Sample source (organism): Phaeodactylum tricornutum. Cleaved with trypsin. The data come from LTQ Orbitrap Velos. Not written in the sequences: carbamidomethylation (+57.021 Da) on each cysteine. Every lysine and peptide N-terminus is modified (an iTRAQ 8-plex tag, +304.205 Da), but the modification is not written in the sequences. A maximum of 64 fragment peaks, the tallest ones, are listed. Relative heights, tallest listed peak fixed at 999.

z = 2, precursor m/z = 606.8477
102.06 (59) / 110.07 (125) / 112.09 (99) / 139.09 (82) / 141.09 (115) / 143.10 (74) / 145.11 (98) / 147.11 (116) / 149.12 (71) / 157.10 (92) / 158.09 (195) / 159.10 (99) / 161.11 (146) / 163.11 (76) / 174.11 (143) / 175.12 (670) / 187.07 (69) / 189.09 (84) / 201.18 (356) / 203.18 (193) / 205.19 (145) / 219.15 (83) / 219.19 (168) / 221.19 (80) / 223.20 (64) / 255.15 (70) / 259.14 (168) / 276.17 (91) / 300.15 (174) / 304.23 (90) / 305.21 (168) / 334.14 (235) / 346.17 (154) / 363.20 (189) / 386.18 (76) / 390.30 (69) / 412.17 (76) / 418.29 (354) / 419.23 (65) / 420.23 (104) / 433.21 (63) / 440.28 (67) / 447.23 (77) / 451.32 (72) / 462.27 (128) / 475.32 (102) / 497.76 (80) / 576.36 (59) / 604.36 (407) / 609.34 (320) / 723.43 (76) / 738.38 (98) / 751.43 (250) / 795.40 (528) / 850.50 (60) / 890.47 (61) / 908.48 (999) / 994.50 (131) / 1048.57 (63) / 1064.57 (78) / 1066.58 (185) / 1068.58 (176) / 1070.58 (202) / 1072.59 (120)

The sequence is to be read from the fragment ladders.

The precursor appears at m/z 606.8477 with charge 2+; its neutral mass is 1211.681 Da.

y series | from C-terminus | start H2O + H+ (19.018):
y1 175.12: +156.10 = R
y2 276.17: +101.05 = T
y3 363.20: +87.03 = S
y4 462.27: +99.07 = V
y5 609.34: +147.07 = F
y6 738.38: +129.04 = E
y7 795.40: +57.02 = G
Remaining mass between the last y ion and MH+: 417.29 = L/I with the terminal +304.21

b series, N-terminal end first, starting from the mass of a proton (1.007):
b1 418.29: +417.28 = L/I with the terminal +304.21
b2 475.32: +57.03 = G
b3 604.36: +129.04 = E
b4 751.43: +147.07 = F
b5 850.50: +99.07 = V
From the last b ion to the whole peptide (MH+, less water): 344.18 = a gap (residues unknown)

We match the spectrum to LGEFVSTR, calculated mass 1211.682 Da. Telling L from I takes more than these masses.

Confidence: near certain
Assignments: imm E (102.06), imm R-NH3 (112.09), y1-NH3 (158.09), y1 (175.12), y2-NH3 (259.14), y2 (276.17), internal-GEF (334.14), y3-NH3 (346.17), y3 (363.20), a1 (390.30), b1 (418.29), internal-GEFV (433.21), y4 (462.27), b2 (475.32), a3 (576.36), b3 (604.36), y5 (609.34), a4 (723.43), y6 (738.38), b4 (751.43), y7 (795.40), b5 (850.50)